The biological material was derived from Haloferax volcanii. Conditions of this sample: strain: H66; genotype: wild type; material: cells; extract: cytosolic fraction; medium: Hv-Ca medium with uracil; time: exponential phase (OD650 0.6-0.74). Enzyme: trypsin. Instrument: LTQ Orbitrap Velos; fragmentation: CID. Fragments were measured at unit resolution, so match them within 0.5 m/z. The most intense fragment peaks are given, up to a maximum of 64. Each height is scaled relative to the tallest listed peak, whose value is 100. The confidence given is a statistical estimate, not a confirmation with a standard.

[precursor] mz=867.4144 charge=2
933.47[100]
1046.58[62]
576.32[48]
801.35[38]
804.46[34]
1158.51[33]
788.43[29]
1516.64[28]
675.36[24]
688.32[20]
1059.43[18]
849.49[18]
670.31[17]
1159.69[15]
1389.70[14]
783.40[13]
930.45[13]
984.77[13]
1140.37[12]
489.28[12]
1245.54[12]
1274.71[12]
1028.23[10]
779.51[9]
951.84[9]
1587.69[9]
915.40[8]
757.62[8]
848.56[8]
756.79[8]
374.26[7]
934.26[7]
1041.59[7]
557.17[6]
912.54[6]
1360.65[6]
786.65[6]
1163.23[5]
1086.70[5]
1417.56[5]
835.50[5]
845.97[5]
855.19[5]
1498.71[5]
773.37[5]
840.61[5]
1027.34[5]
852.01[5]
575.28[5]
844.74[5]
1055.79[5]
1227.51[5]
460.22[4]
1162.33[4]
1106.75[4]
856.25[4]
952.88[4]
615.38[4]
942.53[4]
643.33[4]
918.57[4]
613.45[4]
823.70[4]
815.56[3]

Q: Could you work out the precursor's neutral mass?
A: Using (m/z − 1.00728) × 2, the mass is 1732.814 Da.

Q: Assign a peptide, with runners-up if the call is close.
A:
#1 SAWDDLIEEVSDGVAK (confident, 99%)

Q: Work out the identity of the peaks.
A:
y_9+ 933.47
y_10+ 1046.58
y_6+ 576.32
b_7+ 801.35
y_8+ 804.46
b_10+ 1158.51
y_14++ 788.43
b_14+ 1516.64
y_7+ 675.36
b_6+ 688.32
b_9+ 1059.43
b_6-H2O+ 670.31
y_13+ 1389.70
b_7-H2O+ 783.40
b_8+ 930.45
y_5+ 489.28
b_11+ 1245.54
y_12+ 1274.71
y_14-H2O++ 779.51
b_15+ 1587.69
y_9-H2O+ 915.40
y_4+ 374.26
b_9-H2O+ 1041.59
b_5-H2O+ 557.17
b_8-H2O+ 912.54
b_12+ 1360.65
b_13+ 1417.56
b_14-H2O+ 1498.71
a_7+ 773.37
b_5+ 575.28
b_11-H2O+ 1227.51
b_4+ 460.22

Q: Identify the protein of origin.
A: Glycine zipper family protein (JK351_18780, A0A8T5C5V1), residues 132 to 147.